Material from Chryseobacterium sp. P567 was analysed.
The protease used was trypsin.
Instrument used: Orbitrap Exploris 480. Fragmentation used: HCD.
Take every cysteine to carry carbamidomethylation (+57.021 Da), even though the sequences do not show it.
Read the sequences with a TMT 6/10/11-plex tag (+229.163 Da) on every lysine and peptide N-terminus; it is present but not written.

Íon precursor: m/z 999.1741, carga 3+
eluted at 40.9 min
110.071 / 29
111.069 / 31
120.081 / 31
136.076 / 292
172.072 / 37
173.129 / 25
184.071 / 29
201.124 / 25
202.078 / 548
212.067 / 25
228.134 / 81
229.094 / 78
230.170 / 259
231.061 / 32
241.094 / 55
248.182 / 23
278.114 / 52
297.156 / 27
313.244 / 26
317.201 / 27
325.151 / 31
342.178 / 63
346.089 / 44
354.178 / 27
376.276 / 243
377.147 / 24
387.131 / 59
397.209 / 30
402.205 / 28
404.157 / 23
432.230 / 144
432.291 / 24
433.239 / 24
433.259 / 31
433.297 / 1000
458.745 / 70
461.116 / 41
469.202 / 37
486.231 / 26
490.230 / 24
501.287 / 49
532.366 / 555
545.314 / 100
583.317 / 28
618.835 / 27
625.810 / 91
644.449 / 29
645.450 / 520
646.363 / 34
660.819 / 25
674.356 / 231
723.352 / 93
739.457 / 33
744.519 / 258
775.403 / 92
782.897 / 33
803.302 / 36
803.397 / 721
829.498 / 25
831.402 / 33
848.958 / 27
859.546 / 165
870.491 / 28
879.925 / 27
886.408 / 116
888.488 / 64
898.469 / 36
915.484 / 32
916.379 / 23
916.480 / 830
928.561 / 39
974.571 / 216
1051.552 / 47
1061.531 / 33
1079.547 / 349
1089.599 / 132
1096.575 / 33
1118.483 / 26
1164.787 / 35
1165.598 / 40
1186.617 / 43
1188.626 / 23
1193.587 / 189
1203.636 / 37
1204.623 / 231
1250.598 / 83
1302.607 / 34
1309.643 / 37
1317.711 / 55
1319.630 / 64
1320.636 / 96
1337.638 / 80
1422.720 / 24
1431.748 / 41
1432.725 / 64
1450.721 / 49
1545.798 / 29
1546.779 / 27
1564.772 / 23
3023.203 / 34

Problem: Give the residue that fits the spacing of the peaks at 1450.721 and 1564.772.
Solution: The gap equals 114.051 and corresponds to asparagine (N), which has a residue mass of 114.043.

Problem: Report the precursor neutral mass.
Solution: 2994.500 Da, where the mass equals 3 times (m/z − 1.00728).

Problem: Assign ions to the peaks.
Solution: y(1) (376.276) | y(2) (433.297) | y(3) (532.366) | y(4) (645.450) | y(5) (744.519) | y(6) (859.546) | y(7) (974.571) | y(8) (1089.599) | y(9) (1204.623) | y(10) (1317.711) | y(11) (1431.748) | y(12) (1545.798) | b(1) (317.201) | b(2) (432.230) | b(3) (545.314) | b(4) (674.356) | b(5) (803.397) | b(6) (916.480) | b(7) (1079.547) | b(8) (1193.587) | b(10) (1337.638) | b(11) (1450.721) | b(12) (1564.772) | y(9)-H2O (1186.617) | b(6)-H2O (898.469) | b(7)-H2O (1061.531) | b(10)-H2O (1319.630) | b(11)-H2O (1432.725) | a(4) (646.363) | a(5) (775.403) | a(6) (888.488) | a(7) (1051.552) | a(8) (1165.598) | a(10) (1309.643) | internal NG (172.072) | internal SL-CO (173.129) | internal SL (201.124) | internal LN (228.134) | internal NN (229.094) | internal DD (231.061) | internal YN (278.114) | internal LNN (342.178) | internal DDN[Deamidated] (346.089) | internal DDN[Deamidated]D (461.116) | imm Y (136.076) | intact tag (230.170) | b(10)-H2O isotope (1320.636)

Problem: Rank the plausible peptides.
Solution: SDLEEIYNGSLNNLDDN[Deamidated]DVLVGK, probability 0.99

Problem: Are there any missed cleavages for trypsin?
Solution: None were missed.